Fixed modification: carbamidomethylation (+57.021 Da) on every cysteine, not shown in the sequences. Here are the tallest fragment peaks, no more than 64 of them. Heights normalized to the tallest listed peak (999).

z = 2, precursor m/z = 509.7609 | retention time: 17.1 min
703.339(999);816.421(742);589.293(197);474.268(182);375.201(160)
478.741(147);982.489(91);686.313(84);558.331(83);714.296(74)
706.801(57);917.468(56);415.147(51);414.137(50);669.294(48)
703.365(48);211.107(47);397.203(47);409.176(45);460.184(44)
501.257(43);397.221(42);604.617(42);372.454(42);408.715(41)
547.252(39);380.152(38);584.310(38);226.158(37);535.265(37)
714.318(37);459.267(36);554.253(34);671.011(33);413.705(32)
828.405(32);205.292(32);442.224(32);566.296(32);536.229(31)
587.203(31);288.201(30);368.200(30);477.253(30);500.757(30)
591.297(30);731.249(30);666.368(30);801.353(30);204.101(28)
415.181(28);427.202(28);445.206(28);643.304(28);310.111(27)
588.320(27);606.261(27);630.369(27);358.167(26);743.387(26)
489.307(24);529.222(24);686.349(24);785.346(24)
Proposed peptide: TTINDVAER (0.99)
Formula: C41H71N13O17 | Theoretical neutral mass: 1017.5091 Da | Mass error: -1.8 ppm | Bonds covered: 6 of 8 | Measured neutral mass: 1017.507 Da
Peaks accounted for:
- 375.201: y3
- 408.715: y7 2+
- 415.181: int DVAE
- 474.268: y4
- 500.757: parent-H2O 2+
- 589.293: y5
- 686.313: y6-NH3
- 703.339: y6
- 816.421: y7
- 917.468: y8

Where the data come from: The sample was sourced from Caulobacter vibrioides NA1000. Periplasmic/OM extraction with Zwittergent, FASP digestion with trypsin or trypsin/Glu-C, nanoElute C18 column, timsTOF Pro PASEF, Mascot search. Sample details: strain: NA1000; medium: PYE. The protease here was trypsin. The peptides were measured on timsTOF Pro.